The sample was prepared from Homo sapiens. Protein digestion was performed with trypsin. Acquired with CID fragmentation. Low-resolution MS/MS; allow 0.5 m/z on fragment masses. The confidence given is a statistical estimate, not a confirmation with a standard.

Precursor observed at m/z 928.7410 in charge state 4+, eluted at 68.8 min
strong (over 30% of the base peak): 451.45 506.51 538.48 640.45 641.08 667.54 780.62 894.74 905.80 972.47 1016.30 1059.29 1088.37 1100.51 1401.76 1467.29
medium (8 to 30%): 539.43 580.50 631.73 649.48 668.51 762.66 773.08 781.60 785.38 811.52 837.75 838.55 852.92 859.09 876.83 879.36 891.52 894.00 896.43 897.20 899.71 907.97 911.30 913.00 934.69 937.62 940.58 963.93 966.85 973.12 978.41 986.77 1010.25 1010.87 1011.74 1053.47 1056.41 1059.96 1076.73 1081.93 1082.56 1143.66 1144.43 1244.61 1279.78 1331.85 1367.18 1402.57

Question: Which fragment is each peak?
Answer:
m/z 451.45: y1
m/z 538.48: y2
m/z 667.54: y3
m/z 780.62: y4
m/z 963.93: y16(2+)
m/z 1011.74: b6
m/z 506.51: b6(2+)
m/z 1279.78: b9
m/z 640.45: b9(2+)
m/z 773.08: b12(2+)
m/z 837.75: b13(2+)
m/z 894.00: b14(2+)
m/z 986.77: b16(2+)
m/z 1100.51: b18(2+)
m/z 1143.66: b19(2+)
m/z 649.48: y3-18
m/z 539.43: y2+i
m/z 668.51: y3+i
m/z 781.60: y4+i

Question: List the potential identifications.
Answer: TGQEYK[TMTpro]PGNPPAEIGQNISSNSSASILESK[TMTpro] (high)

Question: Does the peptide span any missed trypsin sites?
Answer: None were missed.